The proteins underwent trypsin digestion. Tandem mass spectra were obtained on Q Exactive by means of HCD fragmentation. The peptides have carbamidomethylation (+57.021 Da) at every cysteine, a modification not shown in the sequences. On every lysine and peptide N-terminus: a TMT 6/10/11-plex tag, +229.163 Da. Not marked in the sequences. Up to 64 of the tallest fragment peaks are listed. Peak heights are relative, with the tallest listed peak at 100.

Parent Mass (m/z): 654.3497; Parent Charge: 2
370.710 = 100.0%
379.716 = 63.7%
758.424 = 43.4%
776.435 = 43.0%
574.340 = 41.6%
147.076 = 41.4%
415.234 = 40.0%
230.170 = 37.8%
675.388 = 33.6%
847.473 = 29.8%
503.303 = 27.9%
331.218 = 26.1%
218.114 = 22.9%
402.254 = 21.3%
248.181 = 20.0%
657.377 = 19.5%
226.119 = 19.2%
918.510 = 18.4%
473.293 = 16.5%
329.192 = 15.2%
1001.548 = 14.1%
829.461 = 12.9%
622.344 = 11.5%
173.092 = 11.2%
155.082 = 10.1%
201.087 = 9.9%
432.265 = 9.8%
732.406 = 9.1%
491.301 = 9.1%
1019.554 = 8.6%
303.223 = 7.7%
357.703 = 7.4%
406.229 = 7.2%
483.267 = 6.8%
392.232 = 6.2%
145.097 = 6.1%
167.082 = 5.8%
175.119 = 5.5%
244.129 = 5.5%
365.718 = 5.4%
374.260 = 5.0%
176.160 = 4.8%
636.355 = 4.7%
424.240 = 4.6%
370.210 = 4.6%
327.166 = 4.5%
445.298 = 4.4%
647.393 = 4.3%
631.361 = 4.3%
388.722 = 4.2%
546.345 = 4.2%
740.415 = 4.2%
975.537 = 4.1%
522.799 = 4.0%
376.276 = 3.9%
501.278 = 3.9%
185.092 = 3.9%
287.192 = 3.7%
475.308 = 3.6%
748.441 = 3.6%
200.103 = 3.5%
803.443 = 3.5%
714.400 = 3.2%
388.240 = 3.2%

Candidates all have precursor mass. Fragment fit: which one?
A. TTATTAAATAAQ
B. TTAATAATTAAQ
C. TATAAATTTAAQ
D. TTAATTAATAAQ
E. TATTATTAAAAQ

Option D, TTAATTAATAAQ. Matched fragment ions of the b and y series: 9 for A, 9 for B, 8 for C, 11 for D and 8 for E.

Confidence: fairly high, 90%
Assigned peaks: b6-H2O (758.424) | b6 (776.435) | b4 (574.340) | y1 (147.076) | tag ion (230.170) | b5 (675.388) | b7 (847.473) | b3 (503.303) | b1 (331.218) | y2 (218.114) | b5-H2O (657.377) | int. TAA-H2O (226.119) | b8 (918.510) | b9-H2O (1001.548) | b7-H2O (829.461) | int. TA (173.092) | int. TA-H2O (155.082) | y2-NH3 (201.087) | b2 (432.265) | b9 (1019.554) | a1 (303.223) | int. TA-CO (145.097) | int. TAA (244.129) | a5 (647.393) | a4 (546.345) | a3 (475.308) | a6 (748.441) | y2-H2O (200.103)